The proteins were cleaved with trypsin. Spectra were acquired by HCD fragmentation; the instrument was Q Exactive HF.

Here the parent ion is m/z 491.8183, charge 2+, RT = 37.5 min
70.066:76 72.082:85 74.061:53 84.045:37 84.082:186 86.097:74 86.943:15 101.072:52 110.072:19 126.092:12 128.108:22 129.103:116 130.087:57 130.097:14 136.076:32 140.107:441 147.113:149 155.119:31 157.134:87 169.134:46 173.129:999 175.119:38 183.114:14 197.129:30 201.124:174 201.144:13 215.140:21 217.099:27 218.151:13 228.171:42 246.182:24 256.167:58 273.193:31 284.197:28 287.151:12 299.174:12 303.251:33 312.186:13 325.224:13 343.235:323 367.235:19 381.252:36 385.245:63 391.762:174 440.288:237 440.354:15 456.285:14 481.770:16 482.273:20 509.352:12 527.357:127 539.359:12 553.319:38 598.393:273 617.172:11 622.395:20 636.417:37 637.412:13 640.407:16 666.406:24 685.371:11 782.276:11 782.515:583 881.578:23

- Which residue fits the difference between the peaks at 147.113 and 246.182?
  The interval measures 99.069 and matches valine (V), residue mass 99.068.

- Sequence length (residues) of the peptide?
  8 residues long.

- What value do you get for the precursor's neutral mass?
  981.622 Da, i.e. (m/z − 1.00728) × 2.

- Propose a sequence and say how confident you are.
  * TVK[+56.0262]AK[+56.0262]PVK [fairly high]

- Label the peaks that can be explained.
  {"imm P": 70.07, "imm V": 72.08, "a1": 74.06, "imm K-NH3": 84.08, "y1-H2O": 129.10, "y1-NH3": 130.09, "y1": 147.11, "int. PV-CO": 169.13, "a2": 173.13, "b2-H2O": 183.11, "int. PV": 197.13, "b2": 201.12, "y2-H2O": 228.17, "y2": 246.18, "int. K[+56.0262]A": 256.17, "int. VK[+56.0262]": 284.20, "y3-H2O": 325.22, "y3": 343.24, "b3-H2O": 367.24, "int. K[+56.0262]PV": 381.25, "b3": 385.25, "y6^2": 391.76, "int. K[+56.0262]AK[+56.0262]": 440.29, "b4": 456.29, "y4": 527.36, "int. VK[+56.0262]AK[+56.0262]": 539.36, "y5": 598.39, "b5-H2O": 622.40, "b5": 640.41, "y6": 782.52, "y7": 881.58}

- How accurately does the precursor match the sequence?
  Referenced to the computed m/z of 491.8184, the error is -0.2 ppm.

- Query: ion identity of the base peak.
  m/z 173.129 is labelled a2, which refers to the first 2 residues (TV), charge 1+, minus CO.

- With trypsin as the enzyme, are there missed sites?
  It has none.

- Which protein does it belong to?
  Histone H1.0 (H1-0, P07305), residues 162 to 169.